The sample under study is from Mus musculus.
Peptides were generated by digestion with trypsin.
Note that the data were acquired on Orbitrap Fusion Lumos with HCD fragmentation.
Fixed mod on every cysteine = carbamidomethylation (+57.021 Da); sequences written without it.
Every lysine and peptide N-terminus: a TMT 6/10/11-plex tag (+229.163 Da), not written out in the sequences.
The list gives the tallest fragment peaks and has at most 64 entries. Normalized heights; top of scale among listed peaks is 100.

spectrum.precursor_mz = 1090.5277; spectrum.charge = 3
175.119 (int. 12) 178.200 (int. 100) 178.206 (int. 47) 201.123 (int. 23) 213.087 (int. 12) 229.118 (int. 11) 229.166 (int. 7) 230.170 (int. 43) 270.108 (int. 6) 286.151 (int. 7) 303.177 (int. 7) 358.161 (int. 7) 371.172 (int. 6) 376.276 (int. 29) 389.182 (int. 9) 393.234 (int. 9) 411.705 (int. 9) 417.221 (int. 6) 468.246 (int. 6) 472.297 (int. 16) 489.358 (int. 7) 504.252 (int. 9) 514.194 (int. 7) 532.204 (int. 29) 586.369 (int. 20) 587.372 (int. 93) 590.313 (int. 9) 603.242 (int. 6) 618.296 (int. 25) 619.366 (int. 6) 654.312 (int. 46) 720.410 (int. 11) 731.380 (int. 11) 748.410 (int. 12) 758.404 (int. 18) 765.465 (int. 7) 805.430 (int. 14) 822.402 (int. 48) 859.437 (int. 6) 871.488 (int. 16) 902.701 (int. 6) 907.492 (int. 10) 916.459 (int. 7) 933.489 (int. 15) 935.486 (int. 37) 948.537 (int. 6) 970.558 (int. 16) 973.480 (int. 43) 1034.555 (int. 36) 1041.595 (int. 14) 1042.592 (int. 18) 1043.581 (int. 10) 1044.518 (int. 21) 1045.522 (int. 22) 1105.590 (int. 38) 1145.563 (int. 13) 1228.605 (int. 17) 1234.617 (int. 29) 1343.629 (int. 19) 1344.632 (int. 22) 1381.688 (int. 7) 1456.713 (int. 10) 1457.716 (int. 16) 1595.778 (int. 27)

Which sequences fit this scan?
YM(ox)NPAIVAPDGFDIIDM(ox)TAGGQINSNQR
P(correct): 0.99

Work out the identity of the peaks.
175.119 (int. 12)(y1) 178.200 (int. 100)(n/a) 178.206 (int. 47)(n/a) 201.123 (int. 23)(n/a) 213.087 (int. 12)(n/a) 229.118 (int. 11)(n/a) 229.166 (int. 7)(n/a) 230.170 (int. 43)(whole tag) 270.108 (int. 6)(internal-PDG) 286.151 (int. 7)(y2-NH3) 303.177 (int. 7)(y2) 358.161 (int. 7)(n/a) 371.172 (int. 6)(n/a) 376.276 (int. 29)(n/a) 389.182 (int. 9)(n/a) 393.234 (int. 9)(b1) 411.705 (int. 9)(n/a) 417.221 (int. 6)(y3) 468.246 (int. 6)(n/a) 472.297 (int. 16)(n/a) 489.358 (int. 7)(n/a) 504.252 (int. 9)(y4) 514.194 (int. 7)(n/a) 532.204 (int. 29)(internal-PDGFD) 586.369 (int. 20)(n/a) 587.372 (int. 93)(n/a) 590.313 (int. 9)(b3-CH4SO) 603.242 (int. 6)(n/a) 618.296 (int. 25)(y5) 619.366 (int. 6)(n/a) 654.312 (int. 46)(b3) 720.410 (int. 11)(n/a) 731.380 (int. 11)(y6) 748.410 (int. 12)(n/a) 758.404 (int. 18)(b5-CH4SO) 765.465 (int. 7)(n/a) 805.430 (int. 14)(n/a) 822.402 (int. 48)(b5) 859.437 (int. 6)(y7) 871.488 (int. 16)(b6-CH4SO) 902.701 (int. 6)(n/a) 907.492 (int. 10)(a6) 916.459 (int. 7)(y8) 933.489 (int. 15)(n/a) 935.486 (int. 37)(b6) 948.537 (int. 6)(n/a) 970.558 (int. 16)(b7-CH4SO) 973.480 (int. 43)(y9) 1034.555 (int. 36)(b7) 1041.595 (int. 14)(b8-CH4SO) 1042.592 (int. 18)(b8-CH4SO iso1) 1043.581 (int. 10)(n/a) 1044.518 (int. 21)(y10) 1045.522 (int. 22)(y10 iso1) 1105.590 (int. 38)(b8) 1145.563 (int. 13)(y11) 1228.605 (int. 17)(y12-CH4SO) 1234.617 (int. 29)(n/a) 1343.629 (int. 19)(y13-CH4SO) 1344.632 (int. 22)(y13-CH4SO iso1) 1381.688 (int. 7)(n/a) 1456.713 (int. 10)(y14-CH4SO) 1457.716 (int. 16)(y14-CH4SO iso1) 1595.778 (int. 27)(n/a)

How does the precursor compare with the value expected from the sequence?
The theoretical value, m/z 1090.5305, yields a relative error of -2.5 ppm.

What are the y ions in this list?
y1, y2, y3, y4, y5, y6, y7, y8, y9, y10 and y11.